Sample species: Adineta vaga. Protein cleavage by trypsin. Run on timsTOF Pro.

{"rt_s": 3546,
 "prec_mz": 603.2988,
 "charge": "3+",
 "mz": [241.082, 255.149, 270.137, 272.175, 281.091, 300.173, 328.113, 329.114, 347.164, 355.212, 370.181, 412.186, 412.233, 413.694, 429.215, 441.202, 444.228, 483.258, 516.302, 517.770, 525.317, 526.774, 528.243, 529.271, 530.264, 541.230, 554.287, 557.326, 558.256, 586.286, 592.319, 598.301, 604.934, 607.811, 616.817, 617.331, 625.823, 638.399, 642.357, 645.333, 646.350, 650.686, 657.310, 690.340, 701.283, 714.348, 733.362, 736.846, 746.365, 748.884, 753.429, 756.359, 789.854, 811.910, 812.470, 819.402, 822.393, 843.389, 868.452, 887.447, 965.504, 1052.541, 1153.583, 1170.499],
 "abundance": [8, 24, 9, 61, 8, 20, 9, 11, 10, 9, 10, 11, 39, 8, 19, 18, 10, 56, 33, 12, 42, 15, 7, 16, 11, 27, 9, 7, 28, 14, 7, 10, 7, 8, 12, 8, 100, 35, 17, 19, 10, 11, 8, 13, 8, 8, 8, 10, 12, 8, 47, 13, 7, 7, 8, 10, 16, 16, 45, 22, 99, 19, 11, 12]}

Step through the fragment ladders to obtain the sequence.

The uncharged mass of the precursor at m/z 603.2988 (3+) is 1806.875 Da.

The y ions, taken from the C-terminus, build up from water plus a proton (19.018):
y ion 355.212: +336.194 = an unresolved gap
y ion 412.233: +57.021 = G
y ion 525.317: +113.084 = L/I
y ion 638.399: +113.082 = L/I
y ion 753.429: +115.030 = D
y ion 868.452: +115.023 = D
y ion 965.504: +97.052 = P
y ion 1052.541: +87.037 = S
y ion 1153.583: +101.042 = T
What remains between the final y ion and the whole peptide (MH+)? 654.30 = an unresolved gap

b-ion ladder, read starting at the N-terminus, from a single proton (1.007):
b2 300.173: +299.166 = maybe L/I + W; order not shown
b3 429.215: +129.042 = E
b4 558.256: +129.041 = E
b6 756.359: +198.103 = maybe P + T; order not shown
b7 843.389: +87.030 = S
b ion 1170.499: +327.110 = an unresolved gap

Given the precursor mass, the b ion at 558.256 and the y ion at 1153.583 break bonds that are 97.05 apart: P

Combined: [gap 299.166]EEPTSPDDLLG[gap 336.194]. These steps give only the mass of each gap. Mass does not tell L from I, so L stands for either.

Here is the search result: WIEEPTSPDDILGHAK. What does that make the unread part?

Gap 299.166 -> WI (299.163)
Gap 336.194 -> HAK (336.191)
Total: 1806.879 Da calculated, 1806.875 Da from the precursor.

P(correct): 99%
Peak annotations:
m/z 355.21: y3
m/z 412.23: y4
m/z 525.32: y5
m/z 638.40: y6
m/z 753.43: y7
m/z 868.45: y8
m/z 965.50: y9
m/z 483.26: y9^2
m/z 1052.54: y10
m/z 526.77: y10^2
m/z 1153.58: y11
m/z 625.82: y12^2
m/z 690.34: y13^2
m/z 300.17: b2
m/z 429.22: b3
m/z 558.26: b4
m/z 756.36: b6
m/z 843.39: b7
m/z 1170.50: b10
m/z 517.77: y10-18^2
m/z 616.82: y12-18^2
m/z 746.37: y14-17^2
m/z 822.39: b15-18^2
m/z 272.18: a2
m/z 530.26: a4
m/z 328.11: internal-PDD
m/z 441.20: internal-PDDI
m/z 554.29: internal-PDDIL